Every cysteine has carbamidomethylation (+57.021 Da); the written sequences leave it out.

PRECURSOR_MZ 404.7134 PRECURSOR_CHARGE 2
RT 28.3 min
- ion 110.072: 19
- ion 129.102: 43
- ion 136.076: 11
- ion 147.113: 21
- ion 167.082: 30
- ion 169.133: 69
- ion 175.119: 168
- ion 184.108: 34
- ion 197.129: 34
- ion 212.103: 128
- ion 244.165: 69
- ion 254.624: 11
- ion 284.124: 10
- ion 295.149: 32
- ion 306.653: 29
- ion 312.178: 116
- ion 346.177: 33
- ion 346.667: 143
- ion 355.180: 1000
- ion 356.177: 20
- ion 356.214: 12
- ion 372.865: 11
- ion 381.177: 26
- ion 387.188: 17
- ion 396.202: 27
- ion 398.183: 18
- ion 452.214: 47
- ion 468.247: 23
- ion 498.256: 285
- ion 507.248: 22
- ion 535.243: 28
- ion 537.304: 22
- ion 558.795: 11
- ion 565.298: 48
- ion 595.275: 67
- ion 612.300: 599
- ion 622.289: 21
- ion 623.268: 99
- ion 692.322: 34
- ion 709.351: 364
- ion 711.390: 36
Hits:
1. VPNWHR (confident, 99%)
Modified residues: none; Chemical formula: C37H53N13O8; Calculated monoisotopic mass: 807.4140 Da; Precursor mass error: -2.2 ppm; From protein: GTP-binding nuclear protein Ran (RAN, P62826); Measured neutral mass: 807.412 Da; Stretches of unproven order: none
Annotated peaks: {"355.180": "y5^2", "612.300": "y4", "709.351": "y5", "498.256": "y3", "175.119": "y1", "346.667": "y5-NH3^2", "212.103": "int. PN", "312.178": "y2", "169.133": "a2", "595.275": "y4-NH3", "184.108": "int. PN-CO", "692.322": "y5-NH3", "197.129": "b2", "295.149": "y2-NH3", "306.653": "y4^2", "535.243": "int. PNWH", "396.202": "parent-NH3^2", "110.072": "immonium H", "398.183": "int. PNW"}

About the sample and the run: Sample from Homo sapiens. The spectra were recorded with HCD fragmentation.